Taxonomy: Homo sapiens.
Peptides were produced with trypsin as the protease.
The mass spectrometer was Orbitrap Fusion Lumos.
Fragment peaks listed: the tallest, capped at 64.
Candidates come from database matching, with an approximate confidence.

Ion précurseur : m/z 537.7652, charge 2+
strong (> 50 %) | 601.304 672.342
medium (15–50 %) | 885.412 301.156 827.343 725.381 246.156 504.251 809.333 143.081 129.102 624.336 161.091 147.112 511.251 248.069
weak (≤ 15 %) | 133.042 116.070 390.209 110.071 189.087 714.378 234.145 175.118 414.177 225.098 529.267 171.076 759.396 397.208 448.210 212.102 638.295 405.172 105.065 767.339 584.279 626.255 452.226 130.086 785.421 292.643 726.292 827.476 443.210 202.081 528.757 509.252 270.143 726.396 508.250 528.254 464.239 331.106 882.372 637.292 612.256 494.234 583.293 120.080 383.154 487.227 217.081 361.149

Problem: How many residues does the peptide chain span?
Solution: Peptide length = 9 residues.

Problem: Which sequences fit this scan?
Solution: SC[Carbamidomethyl]LIHTSEK [firm]

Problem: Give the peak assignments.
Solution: 110.071: Imm-H, 129.102: y1-H2O, 130.086: y1-NH3, 133.042: Imm-C(cam), 147.112: y1, 248.069: b2, 292.643: y5-NH3++, 301.156: y5++, 361.149: b3, 464.239: y4, 528.757: precursor-H2O++, 583.293: y5-H2O, 584.279: y5-NH3, 601.304: y5, 714.378: y6, 827.476: y7

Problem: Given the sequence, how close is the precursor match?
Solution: Using the theoretical m/z of 537.7660, one obtains an error of -1.6 ppm.